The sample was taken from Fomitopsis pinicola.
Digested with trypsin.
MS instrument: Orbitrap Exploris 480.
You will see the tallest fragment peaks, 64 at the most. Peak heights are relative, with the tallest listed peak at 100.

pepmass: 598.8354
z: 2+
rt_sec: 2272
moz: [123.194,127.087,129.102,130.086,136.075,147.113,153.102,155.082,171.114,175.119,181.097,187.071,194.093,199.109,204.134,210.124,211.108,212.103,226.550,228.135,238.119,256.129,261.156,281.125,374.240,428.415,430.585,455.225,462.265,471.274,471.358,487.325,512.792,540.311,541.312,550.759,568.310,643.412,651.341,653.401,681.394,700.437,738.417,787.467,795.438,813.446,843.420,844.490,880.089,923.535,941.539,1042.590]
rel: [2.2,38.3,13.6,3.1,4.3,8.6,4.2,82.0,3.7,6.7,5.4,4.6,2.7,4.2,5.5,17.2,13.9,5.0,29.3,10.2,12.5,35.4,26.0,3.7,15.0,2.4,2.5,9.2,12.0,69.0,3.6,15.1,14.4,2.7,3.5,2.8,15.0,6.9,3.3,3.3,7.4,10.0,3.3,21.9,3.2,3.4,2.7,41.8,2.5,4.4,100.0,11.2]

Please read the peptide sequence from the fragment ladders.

Converting the precursor at m/z 598.8354 (2+) to neutral mass gives 1195.656 Da.

y series | from C-terminus | start H2O + H+ (19.018):
y1 147.113: +128.095 = K
y2 204.134: +57.021 = G
y3 261.156: +57.022 = G
y4 374.240: +113.084 = L/I
y5 487.325: +113.085 = L/I
y(n) 643.412: +156.087 = a gap that may be R, or G + V (this step gives no order)
y(n) 700.437: +57.025 = G
y(n) 787.467: +87.030 = S
y(n) 844.490: +57.023 = G
y(n) 941.539: +97.049 = P
y(n) 1042.590: +101.051 = T
Whole peptide (MH+) minus the last y ion: 154.07 = a gap that may be G + P (this step gives no order)

b series, reading in from the N-terminus, initial value a proton (1.007):
b2 155.082: +154.075 = a gap that may be G + P (this step gives no order)
b3 256.129: +101.047 = T

Reading, N- to C-terminus: [gap 154.075]TPGSG[gap 156.087]LLGGK (unresolved stretches are given as masses). L is written for L/I.

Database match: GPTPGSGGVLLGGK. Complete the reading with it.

154.075 = GP (calculated 154.074)
156.087 = GV (calculated 156.090)
The peptide's calculated mass is 1195.656 Da.

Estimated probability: 99%
Interpreted peaks:
a2	127.087
y1-18	129.102
y1-17	130.086
y1	147.113
b2	155.082
internal-LG	171.114
internal-PT-18	181.097
internal-PT	199.109
y2	204.134
a3	228.135
b3-18	238.119
b3	256.129
y3	261.156
y4	374.240
internal-PGSGGV	455.225
y11-18^2+	462.265
y11^2+	471.274
y5	487.325
y12-18^2+	512.792
y7	643.412
y8	700.437
y9	787.467
y10	844.490
y11-18	923.535
y11	941.539
y12	1042.590